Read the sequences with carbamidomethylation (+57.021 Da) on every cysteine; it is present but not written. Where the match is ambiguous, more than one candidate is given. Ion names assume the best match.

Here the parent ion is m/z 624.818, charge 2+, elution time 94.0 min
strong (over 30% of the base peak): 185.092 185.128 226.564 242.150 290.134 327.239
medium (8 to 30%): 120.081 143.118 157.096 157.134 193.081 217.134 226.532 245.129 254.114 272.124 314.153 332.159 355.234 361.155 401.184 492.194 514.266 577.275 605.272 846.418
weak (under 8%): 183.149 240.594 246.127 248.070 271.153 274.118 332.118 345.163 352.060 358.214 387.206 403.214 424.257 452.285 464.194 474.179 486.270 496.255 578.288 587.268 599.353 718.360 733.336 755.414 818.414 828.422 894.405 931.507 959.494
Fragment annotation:
ion	m/z
y2+	193.08
y3+	290.13
y4+	403.21
y8+	894.41
b2+	185.13
b3+	242.15
b4+	355.23
b5+	452.29
b6+	599.35
b8+	846.42
b9+	959.49
y3-H2O+	272.12
a2+	157.13
a4+	327.24
a9+	931.51
PS-CO internal	157.10
PS internal	185.09
PF-CO internal	217.13
PF internal	245.13
SC internal	248.07
PFS internal	332.16
LPF internal	358.21
SCL internal	361.16
PFSCL internal	605.27
Imm-F	120.08
Suggested sequence: LAGLPFSCLPSS (confidence 0.99)
Mods: only the fixed ones
Formula: C56H89N13O17S
Calculated monoisotopic mass: 1247.6220 Da
Share of listed intensity explained: 66%
Bond coverage: 8 of 11
Residues whose order the peaks leave open: L1-A2, S7-C8

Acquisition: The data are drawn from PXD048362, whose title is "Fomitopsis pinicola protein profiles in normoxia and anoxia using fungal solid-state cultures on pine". The specimen is from Fomitopsis pinicola. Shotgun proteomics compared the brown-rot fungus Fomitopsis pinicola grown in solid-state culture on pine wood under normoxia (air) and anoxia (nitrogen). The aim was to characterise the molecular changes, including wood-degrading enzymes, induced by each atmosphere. Digestion of the proteins employed trypsin. The peptides were measured on Orbitrap Exploris 480.